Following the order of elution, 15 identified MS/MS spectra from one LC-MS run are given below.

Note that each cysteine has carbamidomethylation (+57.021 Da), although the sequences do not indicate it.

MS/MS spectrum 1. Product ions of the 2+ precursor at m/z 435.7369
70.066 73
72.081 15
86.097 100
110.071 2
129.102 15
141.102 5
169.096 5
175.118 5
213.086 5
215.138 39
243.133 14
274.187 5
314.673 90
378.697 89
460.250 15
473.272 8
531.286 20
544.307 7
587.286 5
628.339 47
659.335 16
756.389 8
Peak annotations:
  175.118 y1 +R
  274.187 y2 +V
  460.250 y4 +GE
  531.286 y5 +A
  628.339 y6 +P
  314.673 y6 2+
  243.133 b2 +LE
  215.138 a2
  141.102 internal PA-CO
  169.096 internal PA
  70.066 immonium P
  72.081 immonium V
  86.097 immonium L/I
Leading candidate: LEPAGEVR
Conf.: 0.99

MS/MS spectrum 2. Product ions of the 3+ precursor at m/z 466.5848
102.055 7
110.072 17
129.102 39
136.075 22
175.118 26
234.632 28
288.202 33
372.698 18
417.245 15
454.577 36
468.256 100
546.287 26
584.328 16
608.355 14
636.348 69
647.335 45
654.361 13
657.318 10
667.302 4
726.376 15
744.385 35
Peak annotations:
  175.118 y1 +R
  288.202 y2 +L
  417.245 y3 +E
  546.287 y4 +E
  647.335 y5 +T
  744.385 y6 +P
  372.698 y6 2+
  584.328 y10 2+
  654.361 b6
  726.376 y6-H2O
  468.256 b4-H2O
  234.632 b4-H2O 2+
  636.348 b6-H2O
  102.055 a1
Leading candidate: ETVRPAPTEELR
Conf.: 0.99

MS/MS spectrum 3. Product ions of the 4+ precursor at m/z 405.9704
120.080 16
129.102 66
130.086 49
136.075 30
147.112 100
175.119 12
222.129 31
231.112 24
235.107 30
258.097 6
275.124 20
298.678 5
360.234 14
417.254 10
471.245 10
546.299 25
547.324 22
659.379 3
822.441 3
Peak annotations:
  175.119 y1 +R
  360.234 y3 +GK
  417.254 y4 +G
  546.299 y5 +E
  659.379 y6 +L
  822.441 y7 +Y
  275.124 b2 +HH
  471.245 b4 +PV
  136.075 immonium Y
Leading candidate: HHPVISQYLEGGKR
Conf.: 0.99

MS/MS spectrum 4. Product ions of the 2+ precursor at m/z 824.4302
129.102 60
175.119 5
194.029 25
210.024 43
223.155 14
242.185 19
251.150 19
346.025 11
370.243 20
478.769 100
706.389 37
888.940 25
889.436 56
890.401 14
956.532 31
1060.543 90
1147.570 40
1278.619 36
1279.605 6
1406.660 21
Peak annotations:
  175.119 y1 +R
  1060.543 y10
  1147.570 y11 +S
  1278.619 y12 +M
  1406.660 y13 +Q
  242.185 b2 +LK
  370.243 b3 +Q
Leading candidate: LKQMSPMSAEATVVR
Conf.: 0.90

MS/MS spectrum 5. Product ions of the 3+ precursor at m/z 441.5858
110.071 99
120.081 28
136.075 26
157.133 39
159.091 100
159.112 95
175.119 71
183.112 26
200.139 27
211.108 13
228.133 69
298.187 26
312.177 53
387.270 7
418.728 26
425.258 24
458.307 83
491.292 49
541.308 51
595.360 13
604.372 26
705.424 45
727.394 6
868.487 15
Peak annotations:
  175.119 y1 +R
  491.292 y4 +TSK
  604.372 y5 +I
  705.424 y6 +T
  868.487 y7 +Y
  228.133 b2 +LN
  211.108 b2-NH3
  200.139 a2
  136.075 immonium Y
Leading candidate: LNLNYTITSKR
Conf.: 0.99

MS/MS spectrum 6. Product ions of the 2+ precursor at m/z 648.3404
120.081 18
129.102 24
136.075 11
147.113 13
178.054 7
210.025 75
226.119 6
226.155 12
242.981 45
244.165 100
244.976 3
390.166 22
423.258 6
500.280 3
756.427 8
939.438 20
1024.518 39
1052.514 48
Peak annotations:
  147.113 y1 +K
  244.165 y2 +P
  939.438 b9
  1052.514 b10 +I
  129.102 y1-H2O
  226.155 y2-H2O
  1024.518 a10
  120.081 immonium F
Leading candidate: SREFGASGFIPK
Conf.: 0.90

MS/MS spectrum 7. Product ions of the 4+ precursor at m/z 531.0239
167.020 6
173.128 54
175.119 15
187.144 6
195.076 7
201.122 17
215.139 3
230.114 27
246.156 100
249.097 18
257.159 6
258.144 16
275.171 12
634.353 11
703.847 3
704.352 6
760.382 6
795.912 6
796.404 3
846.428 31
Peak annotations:
  275.171 y2 +QK
  703.847 y12 2+
  760.382 y13 2+ +I
  795.912 y14 2+ +A
  846.428 y15 2+ +T
  230.114 b2 +TQ
  257.159 y2-H2O
  258.144 y2-NH3
  704.352 b13-NH3 2+
Leading candidate: TQTVTAIEQAHLMVHADQK
Conf.: 0.90

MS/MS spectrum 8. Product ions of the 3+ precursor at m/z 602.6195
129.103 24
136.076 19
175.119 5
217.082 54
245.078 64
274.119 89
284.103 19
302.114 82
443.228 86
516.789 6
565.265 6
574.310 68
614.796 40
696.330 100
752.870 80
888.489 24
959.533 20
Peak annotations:
  175.119 y1 +R
  443.228 y7 2+
  565.265 y9 2+ +ED
  614.796 y10 2+ +V
  696.330 y11 2+ +Y
  752.870 y12 2+ +L
  302.114 b2 +DW
  284.103 b2-H2O
  274.119 a2
  217.082 internal ED-CO
  245.078 internal ED
  136.076 immonium Y
Leading candidate: DWLYVEDHCSGIRR
Conf.: 0.90

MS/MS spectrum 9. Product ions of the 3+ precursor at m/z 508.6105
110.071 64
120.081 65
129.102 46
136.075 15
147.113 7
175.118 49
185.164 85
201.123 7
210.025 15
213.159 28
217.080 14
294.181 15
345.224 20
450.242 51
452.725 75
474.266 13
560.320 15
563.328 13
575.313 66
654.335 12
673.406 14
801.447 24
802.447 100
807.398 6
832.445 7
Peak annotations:
  175.118 y1 +R
  345.224 y3 +GL
  474.266 y4 +E
  575.313 y5 +T
  832.445 y8 +GSL
  450.242 b4
  563.328 b5 +L
  110.071 immonium H
Leading candidate: HAQLLEGSLTEGLR
Conf.: 0.99

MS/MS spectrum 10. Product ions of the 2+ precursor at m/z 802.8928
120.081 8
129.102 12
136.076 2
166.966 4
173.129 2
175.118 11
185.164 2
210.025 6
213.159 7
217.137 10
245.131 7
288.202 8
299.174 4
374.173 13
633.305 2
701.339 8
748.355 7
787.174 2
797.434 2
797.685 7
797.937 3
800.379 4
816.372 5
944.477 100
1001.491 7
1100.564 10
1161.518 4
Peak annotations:
  175.118 y1 +R
  748.355 y8
  944.477 y10 +PV
  1100.564 y12 +GV
  245.131 b2 +ML
  374.173 b3 +E
  217.137 a2
Leading candidate: MLEMGVPVGAGTDATR
Conf.: 0.90

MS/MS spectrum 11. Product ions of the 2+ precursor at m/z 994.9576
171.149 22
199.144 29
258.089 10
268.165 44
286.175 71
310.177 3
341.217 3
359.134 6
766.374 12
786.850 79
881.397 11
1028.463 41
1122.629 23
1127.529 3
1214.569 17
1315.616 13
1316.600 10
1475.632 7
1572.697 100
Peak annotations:
  310.177 y2 +YK
  766.374 y7
  881.397 y8 +D
  1028.463 y9 +F
  1127.529 y10 +V
  1214.569 y11 +S
  1315.616 y12 +T
  1475.632 y13 +C
  1572.697 y14 +P
  786.850 y14 2+
  199.144 b2 +VV
  286.175 b3 +S
  268.165 b3-H2O
  171.149 a2
  258.089 internal PC
Leading candidate: VVSMPCTSVFDAQDAAYK
Conf.: 0.99

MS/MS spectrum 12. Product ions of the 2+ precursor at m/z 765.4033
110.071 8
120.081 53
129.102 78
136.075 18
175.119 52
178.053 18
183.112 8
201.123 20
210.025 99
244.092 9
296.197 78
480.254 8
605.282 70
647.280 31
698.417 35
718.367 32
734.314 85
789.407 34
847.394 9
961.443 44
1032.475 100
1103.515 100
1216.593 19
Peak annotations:
  175.119 y1 +R
  647.280 y5
  734.314 y6 +S
  847.394 y7 +L
  961.443 y8 +N
  1032.475 y9 +A
  1103.515 y10 +A
  1216.593 y11 +L
  201.123 b2 +VT
  183.112 b2-H2O
  296.197 b3-H2O
Leading candidate: VTLLAANLSPDEMR
Conf.: 0.99

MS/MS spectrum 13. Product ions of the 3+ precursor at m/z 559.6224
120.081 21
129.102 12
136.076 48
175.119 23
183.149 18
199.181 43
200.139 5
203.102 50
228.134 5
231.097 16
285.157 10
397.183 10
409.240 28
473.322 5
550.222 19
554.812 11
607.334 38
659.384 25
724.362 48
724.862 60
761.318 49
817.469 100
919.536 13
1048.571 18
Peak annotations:
  175.119 y1 +R
  607.334 y4 +WFV
  817.469 y6 +PL
  409.240 y6 2+
  550.222 b5
  761.318 b8 +PGG
  120.081 immonium F
Leading candidate: HAEPDPGGVPLWFVR
Conf.: 0.90

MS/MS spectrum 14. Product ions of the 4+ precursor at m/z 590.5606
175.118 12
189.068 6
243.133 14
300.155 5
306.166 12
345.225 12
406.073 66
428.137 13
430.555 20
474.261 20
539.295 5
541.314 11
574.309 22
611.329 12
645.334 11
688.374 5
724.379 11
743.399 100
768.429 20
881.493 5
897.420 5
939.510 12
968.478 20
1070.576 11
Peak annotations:
  175.118 y1 +R
  345.225 y3 +IG
  474.261 y4 +E
  611.329 y5 +H
  306.166 y5 2+
  968.478 y8 +DLE
  645.334 y11 2+ +HAI
  430.555 y11 3+
  724.379 y19 3+
  743.399 y20 3+ +G
  189.068 b2 +MG
  1070.576 b10
  243.133 internal EL
  300.155 internal EAV
Leading candidate: MGAEAVRELLHAIDLEHEIGR
Conf.: 0.90

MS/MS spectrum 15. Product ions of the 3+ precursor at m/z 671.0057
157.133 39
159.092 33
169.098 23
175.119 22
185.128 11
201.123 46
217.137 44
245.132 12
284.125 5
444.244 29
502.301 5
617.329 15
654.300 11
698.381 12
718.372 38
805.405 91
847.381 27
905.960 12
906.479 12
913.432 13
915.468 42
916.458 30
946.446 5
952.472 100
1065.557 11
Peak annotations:
  502.301 y4
  617.329 y5 +D
  718.372 y6 +T
  805.405 y7 +S
  952.472 y8 +F
  1065.557 y9 +I
  245.132 b2 +ML
  847.381 b8
  946.446 b9 +V
  217.137 a2
  157.133 internal LA-CO
  185.128 internal LA
  201.123 internal SI
Leading candidate: MLAESISDVIFSTDNQLK
Conf.: 0.90

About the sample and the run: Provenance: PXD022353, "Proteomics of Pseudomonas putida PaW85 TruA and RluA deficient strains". This one is from Pseudomonas putida KT2440. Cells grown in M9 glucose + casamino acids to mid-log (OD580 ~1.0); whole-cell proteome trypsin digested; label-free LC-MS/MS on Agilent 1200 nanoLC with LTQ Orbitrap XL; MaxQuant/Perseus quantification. Recorded for this sample: strain: PaW85 (KT2440 isogenic); material: whole cells; genotype: rluA deletion; medium: M9 glucose + casamino acids; time: mid-log phase. The digest was prepared with trypsin. Spectra were acquired on LTQ Orbitrap XL.